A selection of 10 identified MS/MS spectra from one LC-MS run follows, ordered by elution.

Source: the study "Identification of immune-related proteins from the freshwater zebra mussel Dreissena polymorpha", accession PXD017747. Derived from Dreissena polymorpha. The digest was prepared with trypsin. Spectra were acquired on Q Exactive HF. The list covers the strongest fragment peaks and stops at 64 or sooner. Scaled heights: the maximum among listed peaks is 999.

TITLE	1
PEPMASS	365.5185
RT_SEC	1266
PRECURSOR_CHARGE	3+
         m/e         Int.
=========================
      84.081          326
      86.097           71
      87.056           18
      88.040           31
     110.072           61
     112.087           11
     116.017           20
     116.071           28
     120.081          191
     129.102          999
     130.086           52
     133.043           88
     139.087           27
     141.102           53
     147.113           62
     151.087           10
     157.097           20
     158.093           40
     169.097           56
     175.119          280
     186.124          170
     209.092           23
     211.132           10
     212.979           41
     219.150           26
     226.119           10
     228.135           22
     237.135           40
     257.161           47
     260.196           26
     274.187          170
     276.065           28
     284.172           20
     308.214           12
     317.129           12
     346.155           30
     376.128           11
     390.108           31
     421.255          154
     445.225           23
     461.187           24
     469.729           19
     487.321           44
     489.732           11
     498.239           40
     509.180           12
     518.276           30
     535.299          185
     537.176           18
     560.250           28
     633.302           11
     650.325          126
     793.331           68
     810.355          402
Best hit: VGKC(+57.02)DNFVR (secure, 99%)
Error: -0.2 ppm
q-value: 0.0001
Organism: Dreissena polymorpha
Ions assigned: a2 129.102, y6 810.355, imm. K-NH3 84.081, y1 175.119, imm. F 120.081, y4 535.299, y2 274.187, GK internal 186.124, y3 421.255, y5 650.325, imm. C(cam) 133.043, y6-NH3 793.331, y2-NH3 257.161, y8++ 498.239, y1-NH3 158.093, imm. D 88.040, C(+57.02)DN internal 390.108, y4-NH3 518.276, GKC(+57.02) internal 346.155, C(+57.02)D internal 276.065, b5 560.250, b2-H2O 139.087, b4 445.225, b2 157.097, y7++ 469.729, imm. N 87.056, C(+57.02)DNF internal 537.176, y8-NH3++ 489.732, imm. R-NH3 112.087, y5-NH3 633.302, y3++ 211.132

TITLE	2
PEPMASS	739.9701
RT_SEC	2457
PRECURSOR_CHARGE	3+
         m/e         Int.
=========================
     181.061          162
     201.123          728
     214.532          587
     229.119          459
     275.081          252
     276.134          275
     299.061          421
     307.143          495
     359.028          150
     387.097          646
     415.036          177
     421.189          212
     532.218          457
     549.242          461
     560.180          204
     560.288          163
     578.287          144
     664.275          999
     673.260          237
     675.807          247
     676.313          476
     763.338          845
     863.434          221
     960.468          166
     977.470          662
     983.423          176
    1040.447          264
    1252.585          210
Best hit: QC(+57.02)DSSIVC(+57.02)NNGGYVDQNC(+57.02)K (probable, 90%)
Error: -0.0 ppm
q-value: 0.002
Ions assigned: y5 664.275, y6 763.338, SI internal 201.123, b3-NH3 387.097, y2 307.143, y4 549.242, y4-NH3 532.218, y9 1040.447, C(+57.02)N internal 275.081, b6-H2O 673.260, y3 421.189, b5-H2O 560.180, y8 983.423

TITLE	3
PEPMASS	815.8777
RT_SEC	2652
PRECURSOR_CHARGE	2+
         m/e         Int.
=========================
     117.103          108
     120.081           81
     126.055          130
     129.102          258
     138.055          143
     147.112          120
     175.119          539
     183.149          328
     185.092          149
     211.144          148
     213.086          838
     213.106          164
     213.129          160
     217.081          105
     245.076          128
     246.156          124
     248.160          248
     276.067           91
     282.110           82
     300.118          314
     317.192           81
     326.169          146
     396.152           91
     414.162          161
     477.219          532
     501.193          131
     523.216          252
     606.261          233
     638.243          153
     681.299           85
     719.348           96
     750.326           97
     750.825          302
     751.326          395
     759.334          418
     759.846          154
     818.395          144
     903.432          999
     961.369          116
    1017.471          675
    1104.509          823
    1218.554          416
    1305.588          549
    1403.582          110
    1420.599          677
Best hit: LPDSNSNSPLEC(+57.02)AAR (secure, 99%)
Error: -0.5 ppm
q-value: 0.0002
Ions assigned: y8 903.432, PD internal 213.086, y10 1104.509, y13 1420.599, y9 1017.471, y12 1305.588, y1 175.119, y4 477.219, y14++ 759.334, y11 1218.554, y14-NH3++ iso1 751.326, a2 183.149, PDS internal 300.118, y14-NH3++ 750.825, y5 606.261, PDSN internal 414.162, SP internal 185.092, b2 211.144, b3 326.169, PDSNS internal 501.193, y2 246.156, y13-NH3 1403.582, y14-H2O++ 750.326, y6 719.348, y3 317.192

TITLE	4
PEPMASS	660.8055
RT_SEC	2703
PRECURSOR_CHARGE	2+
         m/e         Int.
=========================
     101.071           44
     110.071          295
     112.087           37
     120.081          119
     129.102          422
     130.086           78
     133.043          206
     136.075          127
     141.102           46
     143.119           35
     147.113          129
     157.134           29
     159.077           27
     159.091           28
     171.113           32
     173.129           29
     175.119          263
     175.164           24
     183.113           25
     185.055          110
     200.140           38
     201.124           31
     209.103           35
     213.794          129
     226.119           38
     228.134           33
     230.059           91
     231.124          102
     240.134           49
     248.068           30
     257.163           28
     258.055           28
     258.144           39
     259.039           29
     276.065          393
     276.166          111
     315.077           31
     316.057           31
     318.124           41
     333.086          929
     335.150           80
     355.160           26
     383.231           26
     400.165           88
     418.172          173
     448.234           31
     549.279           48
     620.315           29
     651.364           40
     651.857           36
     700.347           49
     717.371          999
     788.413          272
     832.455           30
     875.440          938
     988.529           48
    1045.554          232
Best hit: C(+57.02)DGLSAPATIC(+57.02)R (secure, 99%)
Error: +0.2 ppm
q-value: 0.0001
Ions assigned: y6 717.371, y8 875.440, b3 333.086, b2 276.065, y7 788.413, y1 175.119, y10 1045.554, a1 133.043, y2 335.150, APA internal 240.134, y6-NH3 700.347, y4 549.279, y9 988.529, y2-NH3 318.124, GLS internal 258.144, imm. R-NH3 112.087, GL-CO internal 143.119, GL internal 171.113, y3 448.234, b3-H2O 315.077, LS internal 201.124, a2 248.068, LS-CO internal 173.129, y5 620.315, b2-H2O 258.055, SA internal 159.077, PATI internal 383.231, LS-H2O internal 183.113

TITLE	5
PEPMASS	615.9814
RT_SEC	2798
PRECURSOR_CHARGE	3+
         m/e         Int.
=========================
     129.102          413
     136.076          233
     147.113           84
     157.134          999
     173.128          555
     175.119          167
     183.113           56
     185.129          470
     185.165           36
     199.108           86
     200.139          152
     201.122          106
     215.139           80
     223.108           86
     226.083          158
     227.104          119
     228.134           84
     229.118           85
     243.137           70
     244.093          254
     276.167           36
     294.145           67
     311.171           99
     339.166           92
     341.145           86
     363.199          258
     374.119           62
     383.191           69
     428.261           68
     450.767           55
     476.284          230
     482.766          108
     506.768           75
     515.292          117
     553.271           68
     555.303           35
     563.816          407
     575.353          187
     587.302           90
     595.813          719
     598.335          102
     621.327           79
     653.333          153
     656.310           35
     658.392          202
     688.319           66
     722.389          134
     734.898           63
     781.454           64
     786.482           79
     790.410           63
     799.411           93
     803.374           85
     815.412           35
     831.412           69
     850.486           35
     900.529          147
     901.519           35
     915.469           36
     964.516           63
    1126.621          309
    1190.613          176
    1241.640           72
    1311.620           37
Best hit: ALENIDPENKM(+15.99)VLSTR (secure, 99%)
Error: -4.2 ppm
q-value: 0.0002
Organism: Dreissena polymorpha
Ions assigned: a2 157.134, y10++ 595.813, LS-CO internal 173.128, b2 185.129, y10-CH4SO++ 563.816, y10-CH4SO 1126.621, y3 363.199, EN internal 244.093, y4 476.284, y6-CH4SO 658.392, y5 575.353, y10 1190.613, y1 175.119, EN-H2O internal 226.083, y11++ 653.333, NI-CO internal 200.139, y8-CH4SO 900.529, y6 722.389, PE internal 227.104, y8++ 482.766, LS internal 201.122, y14-CH4SO++ 799.411, y10-NH3++ 587.302, PEN internal 341.145, PE-CO internal 199.108, ID internal 229.118, NI internal 228.134, y11-CH4SO++ 621.327, y7-CH4SO 786.482, y14++ 831.412, y8 964.516, LS-H2O internal 183.113, y8-CH4SO++ 450.767, y2 276.167, y7 850.486

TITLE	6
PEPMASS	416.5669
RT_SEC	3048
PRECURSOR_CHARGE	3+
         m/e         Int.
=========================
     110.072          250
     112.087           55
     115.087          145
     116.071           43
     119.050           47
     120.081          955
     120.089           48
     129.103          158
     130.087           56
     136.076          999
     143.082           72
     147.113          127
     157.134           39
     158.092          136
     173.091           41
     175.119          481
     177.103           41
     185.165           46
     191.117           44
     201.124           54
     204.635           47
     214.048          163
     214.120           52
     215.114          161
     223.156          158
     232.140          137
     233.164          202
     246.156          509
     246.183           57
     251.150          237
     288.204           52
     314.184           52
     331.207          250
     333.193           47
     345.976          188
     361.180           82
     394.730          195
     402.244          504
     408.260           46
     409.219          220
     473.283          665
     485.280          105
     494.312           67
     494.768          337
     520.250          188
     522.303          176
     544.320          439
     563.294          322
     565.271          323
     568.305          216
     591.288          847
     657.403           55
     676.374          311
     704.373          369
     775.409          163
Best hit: RDTFALAAAVGR (secure, 99%)
Error: +0.5 ppm
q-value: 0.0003
Organism: Dreissena polymorpha
Ions assigned: imm. F 120.081, b5 591.288, y5 473.283, y4 402.244, y1 175.119, y6 544.320, b6 704.373, a5 563.294, a6 676.374, y3 331.207, b4 520.250, b7 775.409, y2-NH3 215.114, AA-CO internal 115.087, y2 232.140, y1-NH3 158.092, AA internal 143.082, y7 657.403, imm. R-NH3 112.087, AAA internal 214.120, y3-NH3 314.184

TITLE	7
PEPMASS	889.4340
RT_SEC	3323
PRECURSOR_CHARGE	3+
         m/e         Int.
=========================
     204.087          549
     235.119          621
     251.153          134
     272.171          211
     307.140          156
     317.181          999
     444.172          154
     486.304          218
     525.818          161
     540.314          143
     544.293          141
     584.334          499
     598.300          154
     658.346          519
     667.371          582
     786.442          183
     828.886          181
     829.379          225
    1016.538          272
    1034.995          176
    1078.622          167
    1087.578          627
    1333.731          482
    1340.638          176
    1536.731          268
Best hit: YSPHLFANTVDNGYATEKGDLTPR (probable, 90%)
Error: +1.1 ppm
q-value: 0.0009
Organism: Dreissena polymorpha
Ions assigned: y10 1087.578, y6 658.346, y9 1016.538, y14 1536.731, y4 486.304, y2 272.171, y7 786.442, y19++ 1034.995, b5 598.300, y10++ 544.293

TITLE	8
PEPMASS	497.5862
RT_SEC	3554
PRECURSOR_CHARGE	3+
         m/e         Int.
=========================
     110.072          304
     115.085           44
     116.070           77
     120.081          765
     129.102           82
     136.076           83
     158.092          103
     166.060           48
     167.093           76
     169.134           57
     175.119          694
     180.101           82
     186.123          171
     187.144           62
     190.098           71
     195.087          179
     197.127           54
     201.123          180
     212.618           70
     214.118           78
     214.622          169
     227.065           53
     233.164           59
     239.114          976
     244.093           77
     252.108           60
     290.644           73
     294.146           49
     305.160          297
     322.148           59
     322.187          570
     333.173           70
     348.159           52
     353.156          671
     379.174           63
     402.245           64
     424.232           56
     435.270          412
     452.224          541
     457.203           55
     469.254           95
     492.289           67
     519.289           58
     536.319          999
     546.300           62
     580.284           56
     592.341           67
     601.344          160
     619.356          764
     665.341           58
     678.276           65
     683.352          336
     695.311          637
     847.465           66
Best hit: THNVQDLM(+15.99)TLFR (secure, 99%)
Error: +1.4 ppm
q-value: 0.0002
Ions assigned: y4 536.319, b2 239.114, imm. F 120.081, y5-CH4SO 619.356, y1 175.119, b3 353.156, b6 695.311, y2 322.187, b4 452.224, y3 435.270, y5 683.352, imm. H 110.072, y2-NH3 305.160, NV-CO internal 186.123, y1-NH3 158.092, NV internal 214.118, QD internal 244.093, b5++ 290.644, y5-H2O++ 333.173, y7-CH4SO 847.465, b6-NH3 678.276, HN internal 252.108, y4-NH3 519.289, y5-H2O 665.341, a4 424.232, b5 580.284, NVQD internal 457.203, b6++ 348.159

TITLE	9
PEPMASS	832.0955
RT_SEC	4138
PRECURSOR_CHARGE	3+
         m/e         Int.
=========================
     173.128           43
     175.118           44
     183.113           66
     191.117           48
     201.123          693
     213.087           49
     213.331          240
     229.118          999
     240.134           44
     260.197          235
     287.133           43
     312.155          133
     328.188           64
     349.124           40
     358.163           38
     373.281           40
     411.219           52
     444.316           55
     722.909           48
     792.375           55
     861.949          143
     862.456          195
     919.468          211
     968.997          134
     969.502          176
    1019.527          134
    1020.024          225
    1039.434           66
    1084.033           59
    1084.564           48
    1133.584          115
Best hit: VEVETVDYDSTREIQSAQAIIK (probable, 90%)
Error: +1.9 ppm
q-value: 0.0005
Organism: Dreissena polymorpha
Ions assigned: b2 229.118, a2 201.123, y2 260.197, y18++ iso1 1020.024, y16++ 919.468, y15++ iso1 862.456, y17++ iso1 969.502, y15++ 861.949, y18++ 1019.527, y17++ 968.997, y20++ 1133.584, b3 328.188, y4 444.316, y13++ 722.909, QSA internal 287.133, y3 373.281, EVE internal 358.163

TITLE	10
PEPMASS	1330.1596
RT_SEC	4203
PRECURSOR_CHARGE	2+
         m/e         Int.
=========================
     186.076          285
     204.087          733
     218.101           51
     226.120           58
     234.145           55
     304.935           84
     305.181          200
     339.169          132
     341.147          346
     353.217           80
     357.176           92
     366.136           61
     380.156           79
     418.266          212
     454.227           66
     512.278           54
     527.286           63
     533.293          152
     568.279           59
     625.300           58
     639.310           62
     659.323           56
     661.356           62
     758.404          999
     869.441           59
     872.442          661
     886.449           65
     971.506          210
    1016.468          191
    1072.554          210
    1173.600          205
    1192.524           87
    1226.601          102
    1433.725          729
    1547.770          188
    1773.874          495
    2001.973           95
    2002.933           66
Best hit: LSSSIGINNPENPYTTVNPQDIASK (secure, 99%)
Error: -3.4 ppm
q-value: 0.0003
Organism: Dreissena polymorpha
Ions assigned: y7 758.404, y13 1433.725, y8 872.442, y16 1773.874, NPE internal 341.147, y4 418.266, y9 971.506, y10 1072.554, y11 1173.600, y3 305.181, y14 1547.770, y5 533.293, b12 1226.601, y18 2001.973, b4-H2O 357.176, PQDI internal 454.227, b9 886.449, b6-H2O 527.286, y6 661.356, b9-NH3 869.441, PQ internal 226.120, y2 234.145